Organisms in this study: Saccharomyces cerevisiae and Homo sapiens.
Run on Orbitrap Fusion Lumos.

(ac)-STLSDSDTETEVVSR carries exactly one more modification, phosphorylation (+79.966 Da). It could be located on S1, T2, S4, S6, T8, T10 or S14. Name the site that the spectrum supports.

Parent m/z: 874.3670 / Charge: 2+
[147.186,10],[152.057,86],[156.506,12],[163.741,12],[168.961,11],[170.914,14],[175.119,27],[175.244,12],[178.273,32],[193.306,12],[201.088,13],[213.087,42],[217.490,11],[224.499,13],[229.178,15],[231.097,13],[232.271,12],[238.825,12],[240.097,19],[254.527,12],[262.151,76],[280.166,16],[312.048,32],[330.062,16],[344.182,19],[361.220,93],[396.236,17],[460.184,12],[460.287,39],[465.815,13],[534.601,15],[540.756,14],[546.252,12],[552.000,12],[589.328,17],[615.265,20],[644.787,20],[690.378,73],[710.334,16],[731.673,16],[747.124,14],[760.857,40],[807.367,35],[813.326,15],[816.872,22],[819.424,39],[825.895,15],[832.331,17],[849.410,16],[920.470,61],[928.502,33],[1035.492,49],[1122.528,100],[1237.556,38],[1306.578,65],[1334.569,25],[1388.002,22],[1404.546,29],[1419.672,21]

b2 at 231.097 and y12 at 1404.546 can be explained by S4 but not by T2. Fits S4, not S6: y10 at 1122.528 and y11 at 1237.556. When tested against b2 at 231.097 and y12 at 1404.546, the placement at S4 holds and the placement at S1 does not. The site turns out to be S4: (ac)-STLS(ph)DSDTETEVVSR.

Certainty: 98%
Interpreted peaks:
y1 175.119
b2-H2O 213.087
b2 231.097
y2 262.151
b3 344.182
y3 361.220
y4 460.287
y5 589.328
b6-H3PO4 615.265
y6 690.378
y13-H3PO4++ 710.334
y14-H3PO4++ 760.857
y7 819.424
y8 920.470
y9 1035.492
y10 1122.528
y11 1237.556
y12-H3PO4 1306.578
y12 1404.546
y13-H3PO4 1419.672